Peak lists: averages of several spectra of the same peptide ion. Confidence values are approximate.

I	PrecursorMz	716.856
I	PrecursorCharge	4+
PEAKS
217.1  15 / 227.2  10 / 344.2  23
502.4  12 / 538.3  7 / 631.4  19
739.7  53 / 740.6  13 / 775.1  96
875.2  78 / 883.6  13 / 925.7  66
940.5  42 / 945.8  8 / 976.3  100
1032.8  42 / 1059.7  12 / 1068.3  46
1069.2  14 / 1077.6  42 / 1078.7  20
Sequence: DADEVSLALTTSIASEALHGDISQHQR
Confidence: probable, 90%
Other possibilities: nothing close
Modified residues: none; Calculated monoisotopic mass: 2863.3948 Da; Order not shown by the fragments: D1-L7, S12-I13, S15-E16, A17-L18, D21-R27
Matched peaks: 883.6 = y(7) | 940.5 = y(8) +G | 1077.6 = y(9) +H | 631.4 = y(11)^2+ +AL | 739.7 = y(13)^2+ +SE | 775.1 = y(14)^2+ +A | 875.2 = y(16)^2+ +SI | 925.7 = y(17)^2+ +T | 976.3 = y(18)^2+ +T | 1032.8 = y(19)^2+ +L | 1068.3 = y(20)^2+ +A | 502.4 = a(5) | 1078.7 = y(9) isotope

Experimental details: Origin (species): Zea mays. Fragmentation: HCD. Fragments were measured at unit resolution, so match them within 0.5 m/z.